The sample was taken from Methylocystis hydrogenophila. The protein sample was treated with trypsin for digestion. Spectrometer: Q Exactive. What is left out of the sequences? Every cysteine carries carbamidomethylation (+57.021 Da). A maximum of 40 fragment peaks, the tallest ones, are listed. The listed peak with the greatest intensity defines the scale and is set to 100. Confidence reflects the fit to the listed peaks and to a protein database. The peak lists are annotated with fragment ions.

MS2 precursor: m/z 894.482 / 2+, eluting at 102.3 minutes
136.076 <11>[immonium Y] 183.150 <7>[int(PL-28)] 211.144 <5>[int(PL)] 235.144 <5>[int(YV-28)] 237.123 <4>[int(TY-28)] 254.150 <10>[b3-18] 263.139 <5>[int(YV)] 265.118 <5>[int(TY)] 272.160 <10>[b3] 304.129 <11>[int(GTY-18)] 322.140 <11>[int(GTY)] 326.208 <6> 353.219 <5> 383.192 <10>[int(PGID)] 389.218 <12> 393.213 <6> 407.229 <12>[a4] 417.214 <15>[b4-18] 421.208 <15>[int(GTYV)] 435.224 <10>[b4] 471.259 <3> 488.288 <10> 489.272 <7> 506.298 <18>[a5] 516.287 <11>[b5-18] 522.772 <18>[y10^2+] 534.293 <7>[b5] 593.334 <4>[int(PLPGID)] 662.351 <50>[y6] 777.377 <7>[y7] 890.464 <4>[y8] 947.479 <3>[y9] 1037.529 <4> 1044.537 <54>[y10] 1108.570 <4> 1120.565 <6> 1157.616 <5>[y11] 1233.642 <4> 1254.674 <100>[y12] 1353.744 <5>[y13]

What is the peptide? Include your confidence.
LGTYVPLPGIDPEAFAK (99%)

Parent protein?
Protein translocase subunit SecY (prlA, A0A9W6GWT5, Methylocystis echinoides), residues 39 to 55 (not unique: other genes encoding it, 1).